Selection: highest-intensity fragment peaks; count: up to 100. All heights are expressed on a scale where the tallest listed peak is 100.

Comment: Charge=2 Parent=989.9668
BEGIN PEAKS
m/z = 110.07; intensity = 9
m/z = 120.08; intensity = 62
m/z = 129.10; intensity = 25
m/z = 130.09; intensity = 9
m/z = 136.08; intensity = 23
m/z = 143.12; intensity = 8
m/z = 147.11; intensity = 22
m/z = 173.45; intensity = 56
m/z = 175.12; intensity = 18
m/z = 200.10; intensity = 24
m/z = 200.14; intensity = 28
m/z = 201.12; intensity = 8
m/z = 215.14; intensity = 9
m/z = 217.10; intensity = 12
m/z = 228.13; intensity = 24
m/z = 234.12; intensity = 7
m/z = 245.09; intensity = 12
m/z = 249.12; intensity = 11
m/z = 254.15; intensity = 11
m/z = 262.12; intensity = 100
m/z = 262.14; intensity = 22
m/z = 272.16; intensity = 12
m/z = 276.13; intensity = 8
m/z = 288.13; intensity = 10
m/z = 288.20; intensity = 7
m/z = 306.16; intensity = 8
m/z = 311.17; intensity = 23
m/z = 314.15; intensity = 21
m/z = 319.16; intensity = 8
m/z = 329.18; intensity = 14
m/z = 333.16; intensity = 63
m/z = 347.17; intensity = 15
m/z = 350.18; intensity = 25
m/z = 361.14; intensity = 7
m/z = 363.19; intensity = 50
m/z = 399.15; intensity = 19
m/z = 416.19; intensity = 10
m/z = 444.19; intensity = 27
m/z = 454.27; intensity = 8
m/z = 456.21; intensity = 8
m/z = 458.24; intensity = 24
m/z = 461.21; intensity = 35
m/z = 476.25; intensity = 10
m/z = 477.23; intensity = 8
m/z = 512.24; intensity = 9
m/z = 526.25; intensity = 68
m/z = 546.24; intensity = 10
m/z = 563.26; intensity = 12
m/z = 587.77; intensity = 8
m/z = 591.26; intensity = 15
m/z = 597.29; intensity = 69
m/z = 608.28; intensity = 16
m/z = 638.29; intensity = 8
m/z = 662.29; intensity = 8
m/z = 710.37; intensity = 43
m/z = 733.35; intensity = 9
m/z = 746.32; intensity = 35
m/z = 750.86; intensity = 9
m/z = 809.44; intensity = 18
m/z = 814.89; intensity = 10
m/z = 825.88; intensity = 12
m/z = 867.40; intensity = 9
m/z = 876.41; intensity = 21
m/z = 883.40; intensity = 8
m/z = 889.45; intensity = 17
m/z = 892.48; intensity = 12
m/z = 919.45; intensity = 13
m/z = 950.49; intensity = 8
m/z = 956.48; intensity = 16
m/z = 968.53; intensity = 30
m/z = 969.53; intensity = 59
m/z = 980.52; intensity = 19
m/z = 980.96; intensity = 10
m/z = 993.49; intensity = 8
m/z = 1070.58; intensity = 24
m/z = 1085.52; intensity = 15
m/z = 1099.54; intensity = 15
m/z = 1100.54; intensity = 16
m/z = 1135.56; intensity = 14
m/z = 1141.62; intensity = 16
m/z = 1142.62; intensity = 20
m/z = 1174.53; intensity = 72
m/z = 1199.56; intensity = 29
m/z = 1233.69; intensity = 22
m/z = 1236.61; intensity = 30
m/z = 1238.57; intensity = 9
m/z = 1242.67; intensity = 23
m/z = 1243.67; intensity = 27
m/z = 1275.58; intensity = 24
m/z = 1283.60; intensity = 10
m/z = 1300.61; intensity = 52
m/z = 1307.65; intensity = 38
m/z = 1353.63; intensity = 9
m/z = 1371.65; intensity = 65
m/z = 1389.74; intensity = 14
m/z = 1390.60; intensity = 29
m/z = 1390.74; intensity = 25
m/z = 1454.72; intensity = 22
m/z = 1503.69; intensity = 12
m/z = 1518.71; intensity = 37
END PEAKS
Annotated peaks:
imm F	120.08
y1-18	129.10
y1-17	130.09
imm Y	136.08
y1	147.11
int(AQ)	200.10
a2	234.12
b2-17	245.09
b2	262.12
y2	262.14
int(QF)	276.13
int(NAQ)	314.15
b3	333.16
int(AQF)	347.17
y3	363.19
b4-17	444.19
b4	461.21
y4	526.25
b5-17	591.26
y5	597.29
b5	608.28
b6-17	662.29
y6	710.37
y13-18^2	750.86
y7	809.44
y14-18^2	814.89
b8-18	876.41
y8-64	892.48
y8	956.48
prec-18^2	980.96
y9	1085.52
y10-64	1135.56
y10	1199.56
y11-64	1236.61
y11	1300.61
y12-64	1307.65
y12-18	1353.63
y12	1371.65
y13-64	1454.72
y13	1518.71
Peptide call: FNAQFATNEM(ox)VLAYTDK [almost certain, 99%]
PTMs: oxidation on M10; Chemical formula: C88H131N21O29S; Calculated mass: 1977.9142 Da; Precursor error: +2.4 ppm; Explained intensity: 53%; Bond coverage: 15 of 16; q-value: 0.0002

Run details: Organisms in this study: Sulfurospirillum multivorans and Sulfurospirillum cavolei NBRC 109482. The sample: material: cells; extract: crude extract, short SDS gel cleanup. Proteins were cut into peptides with trypsin. Measured on Orbitrap Fusion (HCD).